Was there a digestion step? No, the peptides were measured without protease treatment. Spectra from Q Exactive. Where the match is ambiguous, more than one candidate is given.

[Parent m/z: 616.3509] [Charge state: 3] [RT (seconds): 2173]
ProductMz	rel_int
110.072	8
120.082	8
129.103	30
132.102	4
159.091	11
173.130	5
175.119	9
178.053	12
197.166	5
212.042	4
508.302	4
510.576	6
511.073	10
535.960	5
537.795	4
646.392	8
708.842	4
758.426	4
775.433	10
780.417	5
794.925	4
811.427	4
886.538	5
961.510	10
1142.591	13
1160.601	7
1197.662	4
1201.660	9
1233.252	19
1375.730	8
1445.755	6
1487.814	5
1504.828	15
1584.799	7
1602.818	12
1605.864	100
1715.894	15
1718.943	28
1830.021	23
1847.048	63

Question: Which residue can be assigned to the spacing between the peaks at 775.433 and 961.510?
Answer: The match is tryptophan (W): gap 186.077, residue mass 186.079.

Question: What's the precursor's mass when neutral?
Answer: 1846.031 Da, i.e. (m/z − 1.00728) × 3.

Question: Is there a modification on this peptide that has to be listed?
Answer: None to report.

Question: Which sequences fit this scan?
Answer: {"KITHRIHWESASLLR": 0.99}

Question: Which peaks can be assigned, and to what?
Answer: 1605.86 -> y13, 1847.05 -> precursor, 1718.94 -> y14, 1504.83 -> y12, 159.09 -> imm(W), 775.43 -> y7, 961.51 -> y8, 1201.66 -> b9, 175.12 -> y1, 110.07 -> imm(H), 646.39 -> y6, 535.96 -> y13+++, 886.54 -> b7, 794.93 -> y13-NH3++, 508.30 -> int. ITHR